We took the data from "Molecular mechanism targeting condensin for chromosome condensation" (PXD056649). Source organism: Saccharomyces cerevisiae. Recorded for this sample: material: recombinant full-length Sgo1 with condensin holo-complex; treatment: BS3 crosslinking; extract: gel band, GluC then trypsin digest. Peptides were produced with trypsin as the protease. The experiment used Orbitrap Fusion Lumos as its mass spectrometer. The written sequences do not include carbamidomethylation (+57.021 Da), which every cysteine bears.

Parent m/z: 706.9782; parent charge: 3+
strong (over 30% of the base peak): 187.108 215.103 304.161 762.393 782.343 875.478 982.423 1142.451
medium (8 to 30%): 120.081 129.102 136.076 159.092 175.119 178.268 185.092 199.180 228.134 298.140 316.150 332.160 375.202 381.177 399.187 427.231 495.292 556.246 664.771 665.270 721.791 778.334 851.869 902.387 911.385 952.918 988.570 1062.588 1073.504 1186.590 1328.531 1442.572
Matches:
* DVTTFLNWCAEPEHDER	firm
Mods: only the fixed ones
Chemical formula: C91H131N25O32S
Calculated monoisotopic mass: 2117.9113 Da
Error: +0.7 ppm
Bonds covered: 13 of 16
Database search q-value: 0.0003
From protein: Cytochrome c1, heme protein, mitochondrial (CYT1, P07143)
Protein's organism: Saccharomyces cerevisiae
Fragment assignments:
| m/z | ion |
|---|---|
| 120.08 | immonium F |
| 159.09 | immonium W |
| 175.12 | y(1) |
| 187.11 | a(2) |
| 215.10 | b(2) |
| 228.13 | internal LN |
| 298.14 | b(3)-H2O |
| 304.16 | y(2) |
| 316.15 | b(3) |
| 375.20 | internal FLN |
| 399.19 | b(4)-H2O |
| 556.25 | y(4) |
| 664.77 | y(10)++ |
| 665.27 | y(10)++ isotope |
| 721.79 | y(11)++ |
| 778.33 | y(12)++ |
| 782.34 | y(6) |
| 851.87 | y(13)++ |
| 902.39 | y(14)++ |
| 911.39 | y(7) |
| 952.92 | y(15)++ |
| 982.42 | y(8) |
| 1142.45 | y(9) |
| 1328.53 | y(10) |
| 1442.57 | y(11) |